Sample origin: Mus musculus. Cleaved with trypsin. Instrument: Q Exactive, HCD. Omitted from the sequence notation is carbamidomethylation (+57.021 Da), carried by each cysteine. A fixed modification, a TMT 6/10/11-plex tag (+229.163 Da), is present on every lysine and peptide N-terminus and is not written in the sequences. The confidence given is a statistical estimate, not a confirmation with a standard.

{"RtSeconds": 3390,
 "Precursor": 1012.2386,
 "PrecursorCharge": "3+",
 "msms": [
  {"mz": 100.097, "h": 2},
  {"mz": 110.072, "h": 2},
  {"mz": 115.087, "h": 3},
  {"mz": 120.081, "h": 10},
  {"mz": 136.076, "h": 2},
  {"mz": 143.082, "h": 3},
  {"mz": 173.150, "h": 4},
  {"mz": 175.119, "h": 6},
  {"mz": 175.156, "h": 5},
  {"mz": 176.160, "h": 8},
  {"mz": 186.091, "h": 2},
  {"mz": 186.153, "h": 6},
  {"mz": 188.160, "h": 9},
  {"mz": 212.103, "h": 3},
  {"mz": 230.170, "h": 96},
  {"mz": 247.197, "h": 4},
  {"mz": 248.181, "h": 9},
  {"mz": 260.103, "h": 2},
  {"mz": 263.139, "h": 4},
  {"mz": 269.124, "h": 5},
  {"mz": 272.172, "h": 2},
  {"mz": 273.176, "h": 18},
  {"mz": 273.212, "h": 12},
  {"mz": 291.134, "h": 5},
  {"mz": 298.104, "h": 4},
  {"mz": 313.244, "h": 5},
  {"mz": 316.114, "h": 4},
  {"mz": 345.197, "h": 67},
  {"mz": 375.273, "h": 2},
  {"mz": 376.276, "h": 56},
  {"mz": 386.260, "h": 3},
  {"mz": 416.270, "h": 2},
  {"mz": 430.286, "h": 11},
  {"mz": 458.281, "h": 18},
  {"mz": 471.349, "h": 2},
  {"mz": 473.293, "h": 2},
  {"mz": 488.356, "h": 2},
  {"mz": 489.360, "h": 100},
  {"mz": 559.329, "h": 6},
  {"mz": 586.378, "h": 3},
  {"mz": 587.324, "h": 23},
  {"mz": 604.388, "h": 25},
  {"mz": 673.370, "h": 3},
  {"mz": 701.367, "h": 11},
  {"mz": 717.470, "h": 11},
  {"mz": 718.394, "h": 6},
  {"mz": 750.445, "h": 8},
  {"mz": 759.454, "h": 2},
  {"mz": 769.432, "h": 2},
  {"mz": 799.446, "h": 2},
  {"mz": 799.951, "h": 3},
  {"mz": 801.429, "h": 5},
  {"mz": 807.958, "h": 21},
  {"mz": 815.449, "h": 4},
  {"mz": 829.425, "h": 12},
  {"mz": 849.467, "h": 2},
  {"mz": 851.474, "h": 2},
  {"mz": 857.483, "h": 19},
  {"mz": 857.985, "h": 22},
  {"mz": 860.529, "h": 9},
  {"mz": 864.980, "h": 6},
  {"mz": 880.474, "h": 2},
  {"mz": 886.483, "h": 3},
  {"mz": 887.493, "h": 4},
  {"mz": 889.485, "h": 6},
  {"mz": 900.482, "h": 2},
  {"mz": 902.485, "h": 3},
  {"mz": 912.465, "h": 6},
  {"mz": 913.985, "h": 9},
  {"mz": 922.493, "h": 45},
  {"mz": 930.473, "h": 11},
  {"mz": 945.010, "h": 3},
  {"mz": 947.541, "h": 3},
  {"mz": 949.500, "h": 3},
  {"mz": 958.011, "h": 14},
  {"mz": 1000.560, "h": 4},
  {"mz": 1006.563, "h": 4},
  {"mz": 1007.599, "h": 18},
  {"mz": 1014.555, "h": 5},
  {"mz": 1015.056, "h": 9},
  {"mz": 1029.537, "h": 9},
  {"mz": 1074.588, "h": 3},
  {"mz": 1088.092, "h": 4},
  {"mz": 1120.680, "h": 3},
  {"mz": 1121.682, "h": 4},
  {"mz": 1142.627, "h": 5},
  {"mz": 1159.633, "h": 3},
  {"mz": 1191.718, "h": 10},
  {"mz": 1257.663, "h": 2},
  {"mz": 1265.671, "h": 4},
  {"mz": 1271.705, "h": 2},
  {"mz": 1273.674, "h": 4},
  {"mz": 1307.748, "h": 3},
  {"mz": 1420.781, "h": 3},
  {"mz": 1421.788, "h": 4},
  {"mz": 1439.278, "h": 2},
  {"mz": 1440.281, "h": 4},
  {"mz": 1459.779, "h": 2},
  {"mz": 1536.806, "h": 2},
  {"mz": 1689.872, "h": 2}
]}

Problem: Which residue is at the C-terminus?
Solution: K, lysine.

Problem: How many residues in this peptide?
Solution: Residues: 20.

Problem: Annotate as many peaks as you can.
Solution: 376.276 -> y1, 489.360 -> y2, 604.388 -> y3, 717.470 -> y4, 860.529 -> y5, 1007.599 -> y6, 1120.680 -> y7, 1191.718 -> y8, 1420.781 -> y10, 345.197 -> b1, 458.281 -> b2, 587.324 -> b3, 701.367 -> b4, 829.425 -> b5, 930.473 -> b6, 1029.537 -> b7, 1142.627 -> b8, 750.445 -> b9^2, 807.958 -> b10^2, 864.980 -> b11^2, 922.493 -> b12^2, 958.011 -> b13^2, 1014.555 -> b14^2, 1088.092 -> b15^2, 1273.674 -> b18^2, 471.349 -> y2-H2O, 586.378 -> y3-H2O, 912.465 -> b6-H2O, 799.446 -> b10-NH3^2, 913.985 -> b12-NH3^2, 949.500 -> b13-NH3^2, 430.286 -> a2, 559.329 -> a3, 673.370 -> a4, 801.429 -> a5, 1006.563 -> precursor-NH3^3, 263.139 -> FE(me)-CO internal, 291.134 -> FE(me) internal, 473.293 -> KD internal, 120.081 -> immonium F, 230.170 -> tag ion, 799.951 -> b10-NH3^2 isotope, 1015.056 -> b14^2 isotope, 1121.682 -> y7 isotope, 1421.788 -> y10 isotope

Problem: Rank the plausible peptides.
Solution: DIENQTVLKDNDAIFE(me)IDIK, highly likely

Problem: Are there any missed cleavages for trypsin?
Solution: Missed cleavage count: 1; located after K9.